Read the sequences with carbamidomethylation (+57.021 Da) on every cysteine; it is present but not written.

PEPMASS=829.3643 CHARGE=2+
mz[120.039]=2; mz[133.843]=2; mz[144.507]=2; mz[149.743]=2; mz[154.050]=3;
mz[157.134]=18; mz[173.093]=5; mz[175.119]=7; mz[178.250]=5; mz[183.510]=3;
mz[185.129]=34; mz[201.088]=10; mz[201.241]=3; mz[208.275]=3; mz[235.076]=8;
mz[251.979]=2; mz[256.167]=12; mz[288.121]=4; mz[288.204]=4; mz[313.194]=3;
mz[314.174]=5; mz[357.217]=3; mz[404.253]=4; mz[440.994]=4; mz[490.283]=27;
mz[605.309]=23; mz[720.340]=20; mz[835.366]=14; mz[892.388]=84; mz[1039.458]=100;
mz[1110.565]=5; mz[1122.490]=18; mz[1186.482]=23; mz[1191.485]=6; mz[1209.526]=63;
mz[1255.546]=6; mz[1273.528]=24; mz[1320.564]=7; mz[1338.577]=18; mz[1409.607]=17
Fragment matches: 157.134 -> a2, 173.093 -> int(AE-CO), 175.119 -> y1, 185.129 -> b2, 201.088 -> int(AE), 235.076 -> int(SM[Oxidation]), 256.167 -> b3, 288.121 -> int(AES), 288.204 -> y2, 314.174 -> int(LAE), 490.283 -> y4, 605.309 -> y5, 720.340 -> y6, 835.366 -> y7, 892.388 -> y8, 1039.458 -> y9, 1122.490 -> y10-CH4SO, 1186.482 -> y10, 1209.526 -> y11-CH4SO, 1273.528 -> y11, 1338.577 -> y12-CH4SO, 1409.607 -> y13-CH4SO
Best hit: ALAESM[Oxidation]FGDDDAMIR
Confidence: 99%
Chemical formula: C68H108N18O26S2 | Mass error: +1.0 ppm | Explained intensity: 89% | Bonds covered: 12 of 14 | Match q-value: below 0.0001 | Residues whose order the peaks leave open: A1-L2, A12-M13

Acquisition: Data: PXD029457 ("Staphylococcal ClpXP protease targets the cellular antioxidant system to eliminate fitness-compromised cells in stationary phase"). Taxonomy: Staphylococcus aureus. The digesting enzyme was trypsin. The instrument used was Orbitrap Fusion Lumos.